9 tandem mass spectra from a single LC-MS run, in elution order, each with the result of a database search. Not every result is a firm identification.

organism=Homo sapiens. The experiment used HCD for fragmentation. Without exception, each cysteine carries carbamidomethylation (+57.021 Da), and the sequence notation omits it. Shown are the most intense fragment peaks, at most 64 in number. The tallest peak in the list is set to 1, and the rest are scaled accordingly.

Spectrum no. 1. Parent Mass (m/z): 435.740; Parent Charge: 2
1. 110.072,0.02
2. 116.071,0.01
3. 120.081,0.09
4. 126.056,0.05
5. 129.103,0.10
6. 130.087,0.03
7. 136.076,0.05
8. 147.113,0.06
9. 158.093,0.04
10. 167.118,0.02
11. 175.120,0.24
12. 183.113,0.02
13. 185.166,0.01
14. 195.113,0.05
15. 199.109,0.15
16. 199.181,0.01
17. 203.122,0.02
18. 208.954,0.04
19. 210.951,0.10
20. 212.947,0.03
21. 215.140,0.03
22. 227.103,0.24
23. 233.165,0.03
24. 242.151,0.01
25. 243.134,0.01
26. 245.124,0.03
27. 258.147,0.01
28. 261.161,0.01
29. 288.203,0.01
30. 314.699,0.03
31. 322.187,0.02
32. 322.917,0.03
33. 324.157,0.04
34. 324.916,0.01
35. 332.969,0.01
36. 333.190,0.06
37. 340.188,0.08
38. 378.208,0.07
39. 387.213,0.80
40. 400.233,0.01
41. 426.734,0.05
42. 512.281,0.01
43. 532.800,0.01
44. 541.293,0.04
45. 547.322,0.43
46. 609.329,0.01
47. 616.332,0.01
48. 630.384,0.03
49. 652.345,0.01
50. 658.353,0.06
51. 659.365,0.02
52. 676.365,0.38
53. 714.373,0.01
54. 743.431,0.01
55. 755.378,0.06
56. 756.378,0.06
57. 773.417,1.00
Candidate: PPELTASR (prob. 0.99)
Theoretical neutral mass: 869.4607 Da; Intensity explained: 78%; Measured neutral mass: 869.465 Da
Fragment ions: y1-NH3 at 158.09 | a2 at 167.12 | y1 at 175.12 | b2 at 195.11 | int PE-CO at 199.11 | int LT at 215.14 | int PE at 227.10 | int EL at 243.13 | y2-NH3 at 245.12 | b3 at 324.16 | y3 at 333.19 | int PEL at 340.19 | y7-H2O²⁺ at 378.21 | y7²⁺ at 387.21 | precursor-H2O²⁺ at 426.73 | y5 at 547.32 | b6 at 609.33 | y6-H2O at 658.35 | y6 at 676.37 | y7 at 773.42

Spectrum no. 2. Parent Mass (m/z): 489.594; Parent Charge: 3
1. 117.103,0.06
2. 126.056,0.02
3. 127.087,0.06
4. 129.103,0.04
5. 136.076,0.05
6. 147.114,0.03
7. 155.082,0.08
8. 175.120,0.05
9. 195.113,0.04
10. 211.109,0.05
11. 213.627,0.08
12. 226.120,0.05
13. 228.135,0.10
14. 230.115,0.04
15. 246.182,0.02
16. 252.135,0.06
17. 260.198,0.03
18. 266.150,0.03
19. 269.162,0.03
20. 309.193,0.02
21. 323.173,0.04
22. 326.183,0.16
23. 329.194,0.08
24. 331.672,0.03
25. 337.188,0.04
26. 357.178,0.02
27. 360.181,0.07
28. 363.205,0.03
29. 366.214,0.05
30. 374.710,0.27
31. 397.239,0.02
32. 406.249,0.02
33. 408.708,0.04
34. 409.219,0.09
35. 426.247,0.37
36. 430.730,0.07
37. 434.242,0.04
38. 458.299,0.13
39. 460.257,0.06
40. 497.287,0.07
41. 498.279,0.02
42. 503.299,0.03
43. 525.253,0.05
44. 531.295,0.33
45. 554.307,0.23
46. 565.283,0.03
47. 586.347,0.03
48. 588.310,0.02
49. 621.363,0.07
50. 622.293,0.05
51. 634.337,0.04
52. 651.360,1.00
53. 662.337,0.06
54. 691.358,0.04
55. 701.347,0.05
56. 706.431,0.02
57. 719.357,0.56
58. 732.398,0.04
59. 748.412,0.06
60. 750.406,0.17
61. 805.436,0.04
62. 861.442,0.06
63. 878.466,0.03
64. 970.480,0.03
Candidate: PPPPAAMGPPGAPPGR (prob. 0.99)
Theoretical neutral mass: 1465.7500 Da; Intensity explained: 75%; Source protein: Segment polarity protein dishevelled homolog DVL-3 (DVL3, Q92997); Organism: Homo sapiens; Measured neutral mass: 1465.760 Da
Fragment ions: int GP-CO at 127.09 | int GP at 155.08 | y1 at 175.12 | b2 at 195.11 | y4²⁺ at 213.63 | int PGA at 226.12 | int GPP at 252.14 | int PPA at 266.15 | int PPGA at 323.17 | y7²⁺ at 326.18 | y3 at 329.19 | int PPAA at 337.19 | int PPPA at 363.21 | y8²⁺ at 374.71 | y4-NH3 at 409.22 | y4 at 426.25 | int PPPAA at 434.24 | b5 at 460.26 | y5 at 497.29 | a6 at 503.30 | int PPAAMG at 525.25 | b6 at 531.30 | y6 at 554.31 | int PPPAAM at 565.28 | y13²⁺ at 588.31 | y7-NH3 at 634.34 | y7 at 651.36 | b7 at 662.34 | a8 at 691.36 | b8-H2O at 701.35 | b8 at 719.36 | y8 at 748.41 | y9 at 805.44 | b11 at 970.48

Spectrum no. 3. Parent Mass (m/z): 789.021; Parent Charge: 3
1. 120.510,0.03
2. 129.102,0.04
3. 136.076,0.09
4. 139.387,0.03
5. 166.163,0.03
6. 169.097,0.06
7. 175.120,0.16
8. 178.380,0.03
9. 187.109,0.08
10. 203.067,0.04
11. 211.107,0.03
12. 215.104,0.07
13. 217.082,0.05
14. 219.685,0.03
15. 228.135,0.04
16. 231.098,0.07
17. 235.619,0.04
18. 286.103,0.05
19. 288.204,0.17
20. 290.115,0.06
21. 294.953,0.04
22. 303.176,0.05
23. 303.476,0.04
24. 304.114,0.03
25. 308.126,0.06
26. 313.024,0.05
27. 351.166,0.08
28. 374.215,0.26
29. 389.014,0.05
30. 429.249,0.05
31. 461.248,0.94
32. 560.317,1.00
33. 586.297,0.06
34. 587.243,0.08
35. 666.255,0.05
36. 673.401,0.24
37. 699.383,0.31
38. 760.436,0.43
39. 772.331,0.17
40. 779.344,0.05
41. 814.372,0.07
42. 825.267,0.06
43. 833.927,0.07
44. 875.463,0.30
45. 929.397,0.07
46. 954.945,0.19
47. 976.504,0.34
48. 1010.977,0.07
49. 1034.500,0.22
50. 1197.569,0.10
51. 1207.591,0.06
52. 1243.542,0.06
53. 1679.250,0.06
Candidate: AGGGSQENLDN(deam)DTETDSLVSAQR (prob. 0.98)
Theoretical neutral mass: 2364.0313 Da; Intensity explained: 63%; Source protein: Segment polarity protein dishevelled homolog DVL-3 (DVL3, Q92997); Organism: Homo sapiens; Measured neutral mass: 2364.041 Da
Fragment ions: int VS-H2O at 169.10 | y1 at 175.12 | int VS at 187.11 | int DS at 203.07 | int DT at 217.08 | int NL at 228.14 | int TE at 231.10 | int TDS-H2O at 286.10 | y2 at 303.18 | int TDS at 304.11 | y3 at 374.22 | y4 at 461.25 | y5 at 560.32 | b7 at 587.24 | y6 at 673.40 | y7 at 760.44 | b9 at 814.37 | y8 at 875.46 | b10 at 929.40 | y9 at 976.50

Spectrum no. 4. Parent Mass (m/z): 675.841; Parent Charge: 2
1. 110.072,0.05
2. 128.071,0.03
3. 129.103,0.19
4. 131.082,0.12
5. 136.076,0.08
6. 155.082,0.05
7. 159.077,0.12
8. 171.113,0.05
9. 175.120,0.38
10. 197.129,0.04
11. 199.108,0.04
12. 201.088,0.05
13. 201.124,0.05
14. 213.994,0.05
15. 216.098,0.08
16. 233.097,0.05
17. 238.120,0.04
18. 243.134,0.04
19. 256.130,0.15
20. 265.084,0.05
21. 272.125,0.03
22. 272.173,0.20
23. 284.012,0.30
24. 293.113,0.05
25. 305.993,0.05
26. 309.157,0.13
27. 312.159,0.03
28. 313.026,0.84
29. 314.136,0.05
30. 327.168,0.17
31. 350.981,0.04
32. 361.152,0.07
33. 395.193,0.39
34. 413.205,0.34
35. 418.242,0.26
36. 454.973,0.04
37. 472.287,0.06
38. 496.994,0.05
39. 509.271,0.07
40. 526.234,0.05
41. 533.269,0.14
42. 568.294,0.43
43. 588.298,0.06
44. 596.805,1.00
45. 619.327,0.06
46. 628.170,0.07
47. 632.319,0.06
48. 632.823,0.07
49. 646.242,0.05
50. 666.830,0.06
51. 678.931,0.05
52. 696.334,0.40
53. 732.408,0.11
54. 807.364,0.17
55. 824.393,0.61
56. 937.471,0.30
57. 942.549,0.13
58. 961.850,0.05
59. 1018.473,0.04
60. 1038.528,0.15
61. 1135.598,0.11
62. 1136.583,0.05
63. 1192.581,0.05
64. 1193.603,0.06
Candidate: SAGPTLQYDKDR (prob. 0.99)
Theoretical neutral mass: 1349.6575 Da; Intensity explained: 54%; Source protein: Vang-like protein 1 (VANGL1, Q8TAA9); Organism: Homo sapiens; Measured neutral mass: 1349.667 Da
Fragment ions: a2 at 131.08 | imm. Y at 136.08 | int GP at 155.08 | b2 at 159.08 | int PT-CO at 171.11 | y1 at 175.12 | int PT at 199.11 | b3 at 216.10 | int GPT-H2O at 238.12 | int GPT at 256.13 | int AGPT at 327.17 | y3 at 418.24 | b6-H2O at 509.27 | y4 at 533.27 | y9²⁺ at 568.29 | y10²⁺ at 596.81 | y11²⁺ at 632.32 | y11²⁺+i at 632.82 | precursor-H2O²⁺ at 666.83 | y5 at 696.33 | y6-NH3 at 807.36 | y6 at 824.39 | y7 at 937.47 | y8 at 1038.53

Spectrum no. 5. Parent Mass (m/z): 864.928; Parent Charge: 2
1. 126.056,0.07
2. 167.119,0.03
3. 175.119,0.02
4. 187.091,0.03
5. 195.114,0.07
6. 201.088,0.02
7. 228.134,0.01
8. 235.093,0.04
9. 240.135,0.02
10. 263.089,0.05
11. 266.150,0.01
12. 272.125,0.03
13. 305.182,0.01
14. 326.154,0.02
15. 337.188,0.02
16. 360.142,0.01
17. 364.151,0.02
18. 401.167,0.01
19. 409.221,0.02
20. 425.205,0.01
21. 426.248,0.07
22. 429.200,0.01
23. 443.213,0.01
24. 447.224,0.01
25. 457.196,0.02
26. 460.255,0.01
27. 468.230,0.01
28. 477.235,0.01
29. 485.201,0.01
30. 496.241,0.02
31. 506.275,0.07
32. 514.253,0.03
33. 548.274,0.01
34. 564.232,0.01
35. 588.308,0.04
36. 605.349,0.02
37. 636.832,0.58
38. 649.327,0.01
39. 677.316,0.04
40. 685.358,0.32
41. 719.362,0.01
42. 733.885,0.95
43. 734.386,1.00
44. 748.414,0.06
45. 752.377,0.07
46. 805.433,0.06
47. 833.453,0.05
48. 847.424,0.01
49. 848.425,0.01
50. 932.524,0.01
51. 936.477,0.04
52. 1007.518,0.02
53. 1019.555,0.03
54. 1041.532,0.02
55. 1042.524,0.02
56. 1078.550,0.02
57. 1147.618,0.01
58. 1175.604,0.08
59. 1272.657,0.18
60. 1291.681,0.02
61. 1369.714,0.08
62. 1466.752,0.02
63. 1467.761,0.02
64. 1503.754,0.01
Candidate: MMPPPPAAMGPPGAPPGR (prob. 0.99)
Theoretical neutral mass: 1727.8310 Da; Intensity explained: 84%; Source protein: Segment polarity protein dishevelled homolog DVL-3 (DVL3, Q92997); Organism: Homo sapiens; Measured neutral mass: 1727.841 Da
Fragment ions: int PP-CO at 167.12 | y1 at 175.12 | int PP at 195.11 | a2 at 235.09 | int PAA at 240.14 | b2 at 263.09 | int PPA at 266.15 | int MPP at 326.15 | int PPAA at 337.19 | b3 at 360.14 | y4-NH3 at 409.22 | y4 at 426.25 | a4 at 429.20 | b4 at 457.20 | int PPPPA at 460.26 | int PPAAM at 468.23 | y13²⁺ at 588.31 | y14²⁺ at 636.83 | y15²⁺ at 685.36 | y16²⁺ at 733.89 | y16²⁺+i at 734.39 | y8 at 748.41 | y9 at 805.43 | y10 at 936.48 | y11 at 1007.52 | y12 at 1078.55 | y13 at 1175.60 | y14 at 1272.66 | y15 at 1369.71 | y16 at 1466.75 | y16+i at 1467.76

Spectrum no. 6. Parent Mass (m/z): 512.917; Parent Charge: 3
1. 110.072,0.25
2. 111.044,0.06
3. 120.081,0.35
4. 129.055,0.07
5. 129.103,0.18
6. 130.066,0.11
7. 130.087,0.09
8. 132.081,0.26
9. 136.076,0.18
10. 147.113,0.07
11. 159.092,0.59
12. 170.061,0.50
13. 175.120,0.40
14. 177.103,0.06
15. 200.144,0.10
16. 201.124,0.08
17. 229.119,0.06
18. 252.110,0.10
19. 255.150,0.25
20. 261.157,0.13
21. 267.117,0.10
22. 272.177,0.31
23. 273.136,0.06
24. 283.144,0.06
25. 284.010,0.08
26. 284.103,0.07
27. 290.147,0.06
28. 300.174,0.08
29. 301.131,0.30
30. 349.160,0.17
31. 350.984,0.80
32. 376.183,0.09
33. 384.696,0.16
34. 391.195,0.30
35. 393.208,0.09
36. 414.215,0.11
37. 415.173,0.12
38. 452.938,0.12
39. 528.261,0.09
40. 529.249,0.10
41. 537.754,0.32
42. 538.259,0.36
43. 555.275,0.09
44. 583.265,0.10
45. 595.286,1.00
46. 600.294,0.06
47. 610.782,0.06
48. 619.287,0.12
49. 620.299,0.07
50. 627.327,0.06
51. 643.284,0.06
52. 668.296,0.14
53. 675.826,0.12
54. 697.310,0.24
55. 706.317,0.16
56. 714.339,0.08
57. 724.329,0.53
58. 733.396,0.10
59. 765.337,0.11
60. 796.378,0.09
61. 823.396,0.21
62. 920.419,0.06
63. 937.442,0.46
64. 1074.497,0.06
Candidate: WLYHNVEGFTDR (prob. 0.99)
Theoretical neutral mass: 1535.7157 Da; Intensity explained: 63%; Source protein: Segment polarity protein dishevelled homolog DVL-3 (DVL3, Q92997); Organism: Homo sapiens; Measured neutral mass: 1535.729 Da
Fragment ions: imm. H at 110.07 | imm. F at 120.08 | imm. Y at 136.08 | imm. W at 159.09 | y1 at 175.12 | int VE-CO at 201.12 | int VE at 229.12 | int HN at 252.11 | a2 at 272.18 | int YH-CO at 273.14 | y2 at 290.15 | b2 at 300.17 | int YH at 301.13 | b5-NH3²⁺ at 349.16 | y3 at 391.20 | int LYH at 414.22 | int YHN at 415.17 | int LYHN at 528.26 | y9²⁺ at 537.75 | y4 at 538.26 | y5 at 595.29 | b4 at 600.29 | y10²⁺ at 619.29 | y11²⁺ at 675.83 | b5-NH3 at 697.31 | y6-H2O at 706.32 | b5 at 714.34 | y6 at 724.33 | b6-NH3 at 796.38 | y7 at 823.40 | y8-NH3 at 920.42 | y8 at 937.44 | y9 at 1074.50

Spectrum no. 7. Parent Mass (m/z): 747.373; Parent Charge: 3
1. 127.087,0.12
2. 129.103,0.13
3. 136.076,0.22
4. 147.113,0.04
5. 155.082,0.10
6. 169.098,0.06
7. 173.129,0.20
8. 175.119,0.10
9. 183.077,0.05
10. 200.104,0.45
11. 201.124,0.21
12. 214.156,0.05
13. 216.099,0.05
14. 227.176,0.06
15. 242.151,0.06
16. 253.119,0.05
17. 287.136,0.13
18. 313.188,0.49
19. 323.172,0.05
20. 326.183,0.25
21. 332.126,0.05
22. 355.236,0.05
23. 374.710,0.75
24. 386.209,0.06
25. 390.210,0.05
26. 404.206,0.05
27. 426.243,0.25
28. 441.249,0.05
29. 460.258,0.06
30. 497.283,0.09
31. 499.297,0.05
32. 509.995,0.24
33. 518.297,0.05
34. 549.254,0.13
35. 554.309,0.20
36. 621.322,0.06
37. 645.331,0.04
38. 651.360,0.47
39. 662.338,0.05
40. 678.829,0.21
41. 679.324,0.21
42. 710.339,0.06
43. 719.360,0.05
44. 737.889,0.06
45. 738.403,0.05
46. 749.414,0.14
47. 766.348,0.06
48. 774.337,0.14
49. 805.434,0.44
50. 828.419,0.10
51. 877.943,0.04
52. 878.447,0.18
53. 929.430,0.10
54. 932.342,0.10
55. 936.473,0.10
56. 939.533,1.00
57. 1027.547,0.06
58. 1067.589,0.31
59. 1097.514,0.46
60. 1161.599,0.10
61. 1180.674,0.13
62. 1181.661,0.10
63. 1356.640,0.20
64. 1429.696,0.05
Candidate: GPPMLMM(ox)PPPPAAMGPPGAPPGR (prob. 0.35); else GPPMLM(ox)MPPPPAAMGPPGAPPGR (prob. 0.35); else GPPM(ox)LMMPPPPAAMGPPGAPPGR (prob. 0.25)
Localization is not certain.
Source protein: Segment polarity protein dishevelled homolog DVL-3 (DVL3, Q92997); Organism: Homo sapiens; Measured neutral mass: 2239.097 Da
Fragment ions for the first candidate: a2 at 127.09 | b2 at 155.08 | y1 at 175.12 | int PPGA at 323.17 | y7²⁺ at 326.18 | y8²⁺ at 374.71 | y4 at 426.24 | int PPPPA at 460.26 | y5 at 497.28 | y6 at 554.31 | y7 at 651.36 | b7-CH4SO at 710.34 | b7 at 774.34 | y9 at 805.43 | y10 at 936.47

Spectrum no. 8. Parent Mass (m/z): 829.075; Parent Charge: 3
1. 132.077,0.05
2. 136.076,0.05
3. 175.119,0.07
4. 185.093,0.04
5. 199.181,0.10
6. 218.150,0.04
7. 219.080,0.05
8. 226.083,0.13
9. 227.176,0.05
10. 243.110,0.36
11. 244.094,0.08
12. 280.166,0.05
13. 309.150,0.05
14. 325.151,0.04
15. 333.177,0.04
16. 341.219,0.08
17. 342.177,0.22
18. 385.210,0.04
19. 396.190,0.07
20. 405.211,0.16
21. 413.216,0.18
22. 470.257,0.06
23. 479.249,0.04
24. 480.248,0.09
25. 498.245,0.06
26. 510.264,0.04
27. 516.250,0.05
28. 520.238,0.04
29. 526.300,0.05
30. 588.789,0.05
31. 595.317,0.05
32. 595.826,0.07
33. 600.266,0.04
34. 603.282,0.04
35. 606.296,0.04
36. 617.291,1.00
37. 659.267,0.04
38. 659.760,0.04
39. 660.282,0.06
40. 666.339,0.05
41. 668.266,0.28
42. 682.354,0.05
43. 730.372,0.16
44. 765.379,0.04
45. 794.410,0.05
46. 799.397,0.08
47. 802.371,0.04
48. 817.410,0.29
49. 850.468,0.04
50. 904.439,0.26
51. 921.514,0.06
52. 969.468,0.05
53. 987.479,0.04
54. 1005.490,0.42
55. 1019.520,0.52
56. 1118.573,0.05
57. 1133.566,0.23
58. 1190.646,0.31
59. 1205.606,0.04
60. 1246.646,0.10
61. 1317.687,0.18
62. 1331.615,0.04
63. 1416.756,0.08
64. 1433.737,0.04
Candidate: MSPSLSTITSTSSSITSSIPDTER (prob. 0.99)
Theoretical neutral mass: 2484.1901 Da; Intensity explained: 40%; Source protein: Segment polarity protein dishevelled homolog DVL-3 (DVL3, Q92997); Organism: Homo sapiens; Measured neutral mass: 2484.203 Da
Fragment ions: y1 at 175.12 | b2 at 219.08 | y5²⁺ at 309.15 | int SPSL at 385.21 | y3 at 405.21 | b5 at 516.25 | y4 at 520.24 | y5-NH3 at 600.27 | b6 at 603.28 | y5 at 617.29 | y6 at 730.37 | b8-H2O at 799.40 | b8 at 817.41 | y8 at 904.44 | b10-H2O at 987.48 | b10 at 1005.49 | y10 at 1118.57 | y11 at 1205.61

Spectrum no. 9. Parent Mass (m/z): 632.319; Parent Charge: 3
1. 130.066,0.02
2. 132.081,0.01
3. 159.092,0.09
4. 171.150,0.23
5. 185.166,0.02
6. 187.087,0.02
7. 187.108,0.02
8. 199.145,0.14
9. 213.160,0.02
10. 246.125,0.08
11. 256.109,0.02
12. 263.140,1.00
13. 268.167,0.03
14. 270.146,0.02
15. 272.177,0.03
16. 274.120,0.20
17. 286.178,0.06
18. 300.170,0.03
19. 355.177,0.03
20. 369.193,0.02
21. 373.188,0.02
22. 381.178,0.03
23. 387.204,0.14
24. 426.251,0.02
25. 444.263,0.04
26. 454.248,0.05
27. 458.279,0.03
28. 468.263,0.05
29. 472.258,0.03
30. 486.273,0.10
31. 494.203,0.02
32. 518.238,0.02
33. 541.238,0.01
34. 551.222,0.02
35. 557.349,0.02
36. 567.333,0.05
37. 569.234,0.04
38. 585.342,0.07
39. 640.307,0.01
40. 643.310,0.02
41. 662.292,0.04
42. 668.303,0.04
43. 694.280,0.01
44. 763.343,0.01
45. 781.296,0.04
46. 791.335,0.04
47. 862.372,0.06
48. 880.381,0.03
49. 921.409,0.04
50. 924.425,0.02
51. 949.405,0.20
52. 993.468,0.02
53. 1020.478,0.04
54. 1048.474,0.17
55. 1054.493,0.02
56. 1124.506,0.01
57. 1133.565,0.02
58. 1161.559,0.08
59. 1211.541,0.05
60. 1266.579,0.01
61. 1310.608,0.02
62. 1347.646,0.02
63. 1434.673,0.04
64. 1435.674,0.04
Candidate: VVSWLVSAEGSHPDPAPF (prob. 0.99)
Theoretical neutral mass: 1893.9261 Da; Intensity explained: 68%; Source protein: Segment polarity protein dishevelled homolog DVL-3 (DVL3, Q92997); Organism: Homo sapiens; Measured neutral mass: 1893.935 Da
Fragment ions: imm. W at 159.09 | a2 at 171.15 | int LV-CO at 185.17 | int VS at 187.11 | b2 at 199.15 | int LV at 213.16 | int SW-CO at 246.13 | int SW-H2O at 256.11 | y2 at 263.14 | b3-H2O at 268.17 | int WL-CO at 272.18 | int SW at 274.12 | b3 at 286.18 | int WL at 300.17 | int VSW-H2O at 355.18 | int SWL-H2O at 369.19 | int VSW at 373.19 | int PDPA at 381.18 | int SWL at 387.20 | a4 at 444.26 | b4-H2O at 454.25 | b4 at 472.26 | int VSWL at 486.27 | y10-H2O²⁺ at 518.24 | a5 at 557.35 | b5-H2O at 567.33 | b5 at 585.34 | y6 at 643.31 | y9 at 924.43 | y11 at 1124.51 | y12 at 1211.54 | y13 at 1310.61